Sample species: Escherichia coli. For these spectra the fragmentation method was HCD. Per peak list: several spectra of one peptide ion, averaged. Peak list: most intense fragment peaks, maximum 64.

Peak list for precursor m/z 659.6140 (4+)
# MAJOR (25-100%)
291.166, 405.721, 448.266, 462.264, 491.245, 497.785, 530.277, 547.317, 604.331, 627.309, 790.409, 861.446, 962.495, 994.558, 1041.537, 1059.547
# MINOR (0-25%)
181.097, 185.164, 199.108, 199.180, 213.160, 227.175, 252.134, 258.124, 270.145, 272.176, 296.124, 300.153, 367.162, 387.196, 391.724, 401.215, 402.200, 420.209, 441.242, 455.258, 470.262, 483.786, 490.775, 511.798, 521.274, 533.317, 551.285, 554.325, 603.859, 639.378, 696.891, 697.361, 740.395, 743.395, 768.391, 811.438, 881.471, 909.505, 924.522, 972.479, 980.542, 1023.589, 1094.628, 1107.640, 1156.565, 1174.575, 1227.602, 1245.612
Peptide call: ALPDDKLQLIVAIADPTAWIAEGSK
Probability: 99%
Other contenders: -
PTMs: none; Share of listed intensity explained: 66%; Bond coverage: 15 of 24; Species: Escherichia coli; Residues the ladder does not order: A1-Q8, G23-K25
Ions assigned:
181.097	int. PT-18
185.164	int. IV-28
199.108	int. PT
199.180	int. LI-28
213.160	int. IV
227.175	int. LI
252.134	int. PTA-18
258.124	int. AW
270.145	int. PTA
291.166	y3
300.153	int. IAD
387.196	y7-17^2
402.200	y4-18
420.209	y4
441.242	b8^2
491.245	y5
497.785	b9^2
521.274	y10-18^2
530.277	y10^2
554.325	b10^2
603.859	b11^2
604.331	y6
639.378	b12^2
697.361	int. PDDKLQ
790.409	y7
861.446	y8
881.471	b8
962.495	y9
994.558	b9
1041.537	y10-18
1059.547	y10
1107.640	b10
1156.565	y11-18
1174.575	y11
1227.602	y12-18
1245.612	y12